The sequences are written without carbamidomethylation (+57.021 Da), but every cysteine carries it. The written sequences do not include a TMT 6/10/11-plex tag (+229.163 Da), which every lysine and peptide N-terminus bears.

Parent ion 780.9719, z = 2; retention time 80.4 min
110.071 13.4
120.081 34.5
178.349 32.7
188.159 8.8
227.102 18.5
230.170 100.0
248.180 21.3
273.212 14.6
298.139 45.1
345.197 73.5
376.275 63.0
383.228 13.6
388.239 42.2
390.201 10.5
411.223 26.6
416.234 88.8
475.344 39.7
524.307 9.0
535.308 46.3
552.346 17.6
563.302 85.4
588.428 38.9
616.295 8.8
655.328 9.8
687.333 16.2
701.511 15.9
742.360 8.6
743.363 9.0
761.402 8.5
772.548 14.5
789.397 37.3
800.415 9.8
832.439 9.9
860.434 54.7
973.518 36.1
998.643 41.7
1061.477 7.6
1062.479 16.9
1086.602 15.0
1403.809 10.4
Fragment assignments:
376.275	y1
475.344	y2
588.428	y3
701.511	y4
772.548	y5
998.643	y7
345.197	b1
416.234	b2
563.302	b3
789.397	b5
860.434	b6
973.518	b7
1086.602	b8
388.239	a2
535.308	a3
761.402	a5
832.439	a6
227.102	int(PE)
298.139	int(PEA)
411.223	int(PEAI)
524.307	int(PEAII)
120.081	imm. F
230.170	cleaved tag
ID: DAFPEAIIVK
P(correct): 99%
Runners-up: nothing close
Mods: only the fixed ones | Monoisotopic mass: 1559.9329 Da | Cleavages seen: 8 of 9 | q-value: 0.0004 | Protein: NADH dehydrogenase [ubiquinone] 1 alpha subcomplex subunit 9, mitochondrial (NDUFA9, Q16795) | Residues: 193-202 | Observed mass: 1559.929 Da | Order taken from the database: P4-E5

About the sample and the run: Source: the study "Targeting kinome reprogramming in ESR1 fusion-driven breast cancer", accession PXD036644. Organisms in this study: Homo sapiens and Mus musculus. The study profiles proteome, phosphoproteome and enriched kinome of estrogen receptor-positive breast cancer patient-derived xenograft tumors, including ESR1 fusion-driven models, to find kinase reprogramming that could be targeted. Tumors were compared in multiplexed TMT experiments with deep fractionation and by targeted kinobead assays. Sample conditions: material: patient-derived xenograft tumor; clinical group: ER-positive breast cancer; fraction: 04. The digesting enzyme was trypsin. The peptide ions were fragmented by HCD; the mass spectrometer was LTQ Orbitrap.